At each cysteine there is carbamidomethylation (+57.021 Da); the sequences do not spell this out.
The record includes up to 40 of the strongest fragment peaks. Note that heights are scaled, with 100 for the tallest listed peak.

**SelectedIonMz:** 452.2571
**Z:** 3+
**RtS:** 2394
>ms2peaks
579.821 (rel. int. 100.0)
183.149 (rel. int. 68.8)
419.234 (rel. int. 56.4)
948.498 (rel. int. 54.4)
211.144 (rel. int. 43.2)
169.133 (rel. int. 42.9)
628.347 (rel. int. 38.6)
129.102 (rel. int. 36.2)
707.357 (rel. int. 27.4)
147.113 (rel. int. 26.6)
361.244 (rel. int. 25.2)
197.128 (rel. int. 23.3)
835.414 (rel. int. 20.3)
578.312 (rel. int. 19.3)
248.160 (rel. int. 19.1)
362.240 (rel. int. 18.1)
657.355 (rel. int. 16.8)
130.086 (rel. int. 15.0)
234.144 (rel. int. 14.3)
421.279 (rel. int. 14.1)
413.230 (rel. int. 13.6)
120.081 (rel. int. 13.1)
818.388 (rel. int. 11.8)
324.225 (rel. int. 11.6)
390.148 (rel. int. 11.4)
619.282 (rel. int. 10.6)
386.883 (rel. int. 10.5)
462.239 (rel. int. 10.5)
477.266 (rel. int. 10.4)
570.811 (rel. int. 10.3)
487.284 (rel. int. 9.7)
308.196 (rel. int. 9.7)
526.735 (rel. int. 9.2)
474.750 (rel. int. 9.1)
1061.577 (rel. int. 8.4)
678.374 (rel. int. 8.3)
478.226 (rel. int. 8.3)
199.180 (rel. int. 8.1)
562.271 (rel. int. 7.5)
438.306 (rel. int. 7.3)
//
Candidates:
#1 VPPILQETDKSK	0.99
Monoisotopic mass: 1353.7504 Da; Intensity explained: 80%; Cleavages seen: 11 of 11; Organism: Homo sapiens
Ions assigned: 579.821 y10++ | 183.149 internal PI-CO | 419.234 y11+++ | 948.498 y8+ | 211.144 internal PI | 169.133 a2+ | 628.347 y11++ | 129.102 y1-H2O+ | 707.357 y6+ | 147.113 y1+ | 197.128 b2+ | 835.414 y7+ | 578.312 y5+ | 362.240 y3+ | 130.086 y1-NH3+ | 234.144 y2+ | 421.279 internal PPIL | 818.388 y7-NH3+ | 324.225 internal PIL | 386.883 y10+++ | 477.266 y4+ | 570.811 y10-H2O++ | 308.196 internal PPI | 474.750 y8++ | 1061.577 y9+

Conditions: Taxon: Homo sapiens. The data were collected using HCD fragmentation.